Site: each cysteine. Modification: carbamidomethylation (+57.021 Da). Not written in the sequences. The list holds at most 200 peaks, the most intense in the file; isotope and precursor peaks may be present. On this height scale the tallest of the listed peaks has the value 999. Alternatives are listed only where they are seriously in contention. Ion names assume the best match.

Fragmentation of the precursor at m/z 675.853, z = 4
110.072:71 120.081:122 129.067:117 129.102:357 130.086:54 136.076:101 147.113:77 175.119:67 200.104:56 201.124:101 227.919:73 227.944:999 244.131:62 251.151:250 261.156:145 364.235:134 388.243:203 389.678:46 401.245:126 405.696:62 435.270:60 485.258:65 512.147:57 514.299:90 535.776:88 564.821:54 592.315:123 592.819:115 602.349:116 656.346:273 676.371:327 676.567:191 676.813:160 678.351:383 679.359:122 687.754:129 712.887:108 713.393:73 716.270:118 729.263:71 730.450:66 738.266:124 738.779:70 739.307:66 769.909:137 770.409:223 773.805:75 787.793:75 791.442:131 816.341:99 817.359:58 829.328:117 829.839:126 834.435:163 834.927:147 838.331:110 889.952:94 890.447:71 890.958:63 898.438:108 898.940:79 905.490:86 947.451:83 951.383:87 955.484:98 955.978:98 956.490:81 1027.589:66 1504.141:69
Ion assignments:
110.072 → immonium H
120.081 → immonium F
130.086 → y3^3
136.076 → immonium Y
175.119 → y1
251.151 → b2
364.235 → b3
388.243 → y3
405.696 → y7^2
435.270 → b4
485.258 → y4-H2O
535.776 → y9^2
592.315 → y10^2
592.819 → y10^2+i
656.346 → y11^2
678.351 → b6
679.359 → b6+i
712.887 → y12^2
713.393 → y12^2+i
769.909 → y13^2
770.409 → y13^2+i
791.442 → b7
834.435 → y14^2
889.952 → y15-NH3^2
890.447 → y15-NH3^2+i
905.490 → b8
955.484 → y16^2
955.978 → y16^2+i
ID: LHIAQDINQENLQLFLGSYN[+0.9840]GRR, probability 90%
Modified residues: deamidation on N20
Formula: C118H186N36O37
Intensity explained: 41%
Backbone bonds with an ion: 15 of 22
Order not shown by the fragments: L1-H2, Q5-D6, F15-L16, G17-N20, G21-R22

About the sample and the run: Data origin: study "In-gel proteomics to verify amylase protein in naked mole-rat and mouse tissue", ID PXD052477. Species in the dataset: Mus musculus and Heterocephalus glaber. The sample: extract: in-gel tryptic digest. For digestion, trypsin was used. Note that the data were acquired on Orbitrap Exploris 480 with HCD fragmentation.